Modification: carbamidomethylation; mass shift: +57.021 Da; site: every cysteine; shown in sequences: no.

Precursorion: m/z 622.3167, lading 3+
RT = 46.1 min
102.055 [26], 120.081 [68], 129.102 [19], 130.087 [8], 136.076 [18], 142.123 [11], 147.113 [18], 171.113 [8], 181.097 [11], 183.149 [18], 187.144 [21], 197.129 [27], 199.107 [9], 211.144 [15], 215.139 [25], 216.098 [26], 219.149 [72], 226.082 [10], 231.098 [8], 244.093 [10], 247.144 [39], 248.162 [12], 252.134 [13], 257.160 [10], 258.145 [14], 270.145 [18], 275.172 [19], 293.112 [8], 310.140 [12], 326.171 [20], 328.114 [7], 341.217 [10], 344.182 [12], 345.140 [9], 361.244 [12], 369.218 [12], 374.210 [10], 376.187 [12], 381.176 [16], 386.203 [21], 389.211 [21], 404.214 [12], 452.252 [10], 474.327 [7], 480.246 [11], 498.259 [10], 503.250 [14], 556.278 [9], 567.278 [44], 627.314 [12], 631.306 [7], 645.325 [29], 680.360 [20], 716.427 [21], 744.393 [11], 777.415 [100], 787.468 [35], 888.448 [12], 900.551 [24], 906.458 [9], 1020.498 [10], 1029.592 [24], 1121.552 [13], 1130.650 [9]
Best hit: FVEPTAVTNEPLYEQK - 99%
Error: +1.5 ppm
Share of listed intensity explained: 72%
Interpreted peaks: 147.113 (y(1)), 275.172 (y(2)), 404.214 (y(3)), 567.278 (y(4)), 680.360 (y(5)), 777.415 (y(6)), 389.211 (y(6)(2+)), 906.458 (y(7)), 1020.498 (y(8)), 1121.552 (y(9)), 247.144 (b(2)), 376.187 (b(3)), 645.325 (b(6)), 744.393 (b(7)), 129.102 (y(1)-18), 130.087 (y(1)-17), 257.160 (y(2)-18), 258.145 (y(2)-17), 386.203 (y(3)-18), 888.448 (y(7)-18), 556.278 (b(5)-18), 627.314 (b(6)-18), 219.149 (a(2)), 171.113 (internal-AV), 181.097 (internal-PT-18), 183.149 (internal-PL-28), 199.107 (internal-PT), 211.144 (internal-PL), 216.098 (internal-TN), 226.082 (internal-NE-18), 244.093 (internal-NE), 252.134 (internal-PTA-18), 270.145 (internal-PTA), 293.112 (internal-YE), 326.171 (internal-VEP), 345.140 (internal-TNE), 374.210 (internal-PLY), 503.250 (internal-EPLY), 631.306 (internal-PLYEQ), 102.055 (E immonium), 120.081 (F immonium), 136.076 (Y immonium)

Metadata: Proteolysis: trypsin. Fragment spectra were generated by HCD and measured on Q Exactive.